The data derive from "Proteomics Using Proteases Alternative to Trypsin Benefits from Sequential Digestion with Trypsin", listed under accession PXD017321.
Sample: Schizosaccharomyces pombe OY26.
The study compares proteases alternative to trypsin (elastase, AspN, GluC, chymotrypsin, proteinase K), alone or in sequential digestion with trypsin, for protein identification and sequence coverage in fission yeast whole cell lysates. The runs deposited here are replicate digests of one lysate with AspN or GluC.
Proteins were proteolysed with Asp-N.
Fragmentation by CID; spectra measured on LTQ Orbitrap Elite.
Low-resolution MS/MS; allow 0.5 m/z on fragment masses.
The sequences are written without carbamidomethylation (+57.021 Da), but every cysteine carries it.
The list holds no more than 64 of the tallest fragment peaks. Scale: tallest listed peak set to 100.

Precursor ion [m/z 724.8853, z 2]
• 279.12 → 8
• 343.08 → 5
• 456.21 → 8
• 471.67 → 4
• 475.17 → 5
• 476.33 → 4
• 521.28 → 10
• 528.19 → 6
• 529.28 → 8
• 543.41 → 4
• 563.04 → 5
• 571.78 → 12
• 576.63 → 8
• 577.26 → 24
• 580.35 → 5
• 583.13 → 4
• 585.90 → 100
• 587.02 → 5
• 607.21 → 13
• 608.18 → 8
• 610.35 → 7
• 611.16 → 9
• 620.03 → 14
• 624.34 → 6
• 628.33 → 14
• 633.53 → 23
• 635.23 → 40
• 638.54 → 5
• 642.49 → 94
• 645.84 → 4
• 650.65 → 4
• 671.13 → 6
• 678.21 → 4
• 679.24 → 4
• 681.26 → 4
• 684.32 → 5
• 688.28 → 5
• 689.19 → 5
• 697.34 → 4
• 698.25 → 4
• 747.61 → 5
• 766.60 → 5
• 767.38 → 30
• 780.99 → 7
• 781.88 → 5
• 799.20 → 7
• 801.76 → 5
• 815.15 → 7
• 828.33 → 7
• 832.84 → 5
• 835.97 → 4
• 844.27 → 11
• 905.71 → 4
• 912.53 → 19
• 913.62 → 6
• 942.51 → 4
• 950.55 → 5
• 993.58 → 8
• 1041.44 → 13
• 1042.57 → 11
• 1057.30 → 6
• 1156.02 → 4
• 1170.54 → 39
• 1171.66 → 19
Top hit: DIGGLSKQIEELF
P(correct): 99%
PTMs: none | Molecular formula: C65H105N15O22 | Monoisotopic mass: 1447.7559 Da | Precursor error: +0.1 ppm | From protein: 26S proteasome regulatory subunit 6A (tbp1, O14126) | Location: 186-198 | Taxon: Schizosaccharomyces pombe | Neutral mass: 1447.756 Da | Residues the ladder does not order: D1-I2, S6-I9
Fragment ions:
y2 279.12
b4 343.08
b5 456.21
b10^2 521.28
b11^2 585.90
y11^2 611.16
b12^2 642.49
b9 912.53
b9 13C 913.62
y8 993.58
b10 1041.44
b11 1170.54
b11 13C 1171.66